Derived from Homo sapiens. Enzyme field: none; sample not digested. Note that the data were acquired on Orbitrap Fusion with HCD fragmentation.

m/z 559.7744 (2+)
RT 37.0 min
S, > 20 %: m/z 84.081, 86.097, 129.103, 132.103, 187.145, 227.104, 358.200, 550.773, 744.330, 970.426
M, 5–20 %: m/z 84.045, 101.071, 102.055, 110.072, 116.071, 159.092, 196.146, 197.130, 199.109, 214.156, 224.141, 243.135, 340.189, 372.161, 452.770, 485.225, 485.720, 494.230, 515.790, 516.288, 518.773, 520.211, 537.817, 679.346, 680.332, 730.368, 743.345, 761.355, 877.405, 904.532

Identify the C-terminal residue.
L/I, that is, leucine or isoleucine.

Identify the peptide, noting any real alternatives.
QLM[Oxidation]KEDPEL
How sure: 99%

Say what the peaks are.
E-H2O immonium 84.05 | K-NH3 immonium 84.08 | L/I immonium 86.10 | a1 101.07 | E immonium 102.06 | y1 132.10 | internal PE-CO 199.11 | a2 214.16 | b2-H2O 224.14 | internal PE 227.10 | y2-H2O 243.14 | y3-H2O 340.19 | y3 358.20 | b3-NH3 372.16 | b8-H2O 2+ 485.23 | b8-NH3 2+ 485.72 | b8 2+ 494.23 | internal M[Oxidation]KED 520.21 | parent-H2O 2+ 550.77 | y6 730.37 | b6-H2O 743.35 | b6-NH3 744.33 | b6 761.36 | y7 877.41 | b8-NH3 970.43